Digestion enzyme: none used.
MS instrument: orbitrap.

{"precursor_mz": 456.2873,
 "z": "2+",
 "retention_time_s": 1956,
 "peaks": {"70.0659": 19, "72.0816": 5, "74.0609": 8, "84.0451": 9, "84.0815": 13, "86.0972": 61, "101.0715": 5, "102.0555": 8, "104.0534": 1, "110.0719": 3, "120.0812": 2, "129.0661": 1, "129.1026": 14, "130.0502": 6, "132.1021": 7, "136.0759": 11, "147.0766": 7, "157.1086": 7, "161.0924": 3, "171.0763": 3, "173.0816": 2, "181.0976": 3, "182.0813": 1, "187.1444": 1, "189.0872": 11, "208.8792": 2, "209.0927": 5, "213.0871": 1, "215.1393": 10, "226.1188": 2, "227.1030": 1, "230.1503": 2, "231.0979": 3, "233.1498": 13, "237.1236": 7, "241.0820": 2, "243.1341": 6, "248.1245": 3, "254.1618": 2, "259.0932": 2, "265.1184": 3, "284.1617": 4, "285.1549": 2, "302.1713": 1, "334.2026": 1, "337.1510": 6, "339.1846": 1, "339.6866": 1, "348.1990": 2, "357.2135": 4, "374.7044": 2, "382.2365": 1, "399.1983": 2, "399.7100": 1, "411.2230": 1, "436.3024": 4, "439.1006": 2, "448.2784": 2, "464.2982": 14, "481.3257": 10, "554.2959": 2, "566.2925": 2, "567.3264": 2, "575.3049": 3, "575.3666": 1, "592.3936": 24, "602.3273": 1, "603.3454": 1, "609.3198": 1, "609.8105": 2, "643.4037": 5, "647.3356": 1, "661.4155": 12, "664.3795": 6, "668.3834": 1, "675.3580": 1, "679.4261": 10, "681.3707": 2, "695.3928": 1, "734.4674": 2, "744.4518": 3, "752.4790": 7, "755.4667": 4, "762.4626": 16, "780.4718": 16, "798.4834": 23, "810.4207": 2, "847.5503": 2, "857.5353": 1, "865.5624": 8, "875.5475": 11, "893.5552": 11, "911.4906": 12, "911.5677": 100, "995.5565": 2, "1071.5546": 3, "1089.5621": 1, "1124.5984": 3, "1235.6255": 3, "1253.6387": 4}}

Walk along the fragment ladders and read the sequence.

The uncharged mass of the precursor at m/z 456.2873 (2+) is 910.560 Da.

y ladder as read from the C-terminus, with water plus a proton (19.018) as the base:
y1 132.1021: +113.0843 = L/I
y2 233.1498: +101.0477 = T
y4 448.2784: +215.1286 = a mass that would fit K + S
y? 755.4667: +307.1883 = an open gap
The last y ion falls 156.10 short of MH+, which corresponds to R

b series, N-terminal residue first, counted from a proton (1.007):
b2 254.1618: +253.1545 = a mass that would fit P + R
b4 464.2982: +210.1364 = a mass that would fit L/I + P
b5 592.3936: +128.0954 = K
b6 679.4261: +87.0325 = S
b7 780.4718: +101.0457 = T
Difference between MH+ less water and the last b ion: 113.08 = L/I

Joining the ladders at b 254.1618 and y 755.4667: 97.05 = P

Putting the steps together: RP[210.1364 Da]KSTL. This is not a full sequence. Each L may be isoleucine.

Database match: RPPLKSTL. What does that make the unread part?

210.1364 Da is PL, whose residues add up to 210.137.
Peptide mass: 910.560 Da (calculated).

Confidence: 99%
Fragment ions: 132.10 [y1] | 233.15 [y2] | 448.28 [y4] | 755.47 [y7] | 254.16 [b2] | 464.30 [b4] | 592.39 [b5] | 679.43 [b6] | 780.47 [b7] | 215.14 [y2-H2O] | 302.17 [y3-H2O] | 575.37 [b5-NH3] | 661.42 [b6-H2O] | 762.46 [b7-H2O] | 436.30 [a4] | 752.48 [a7] | 911.57 [precursor] | 70.07 [imm(P)] | 74.06 [imm(T)] | 84.08 [imm(K-NH3)] | 86.10 [imm(L/I)]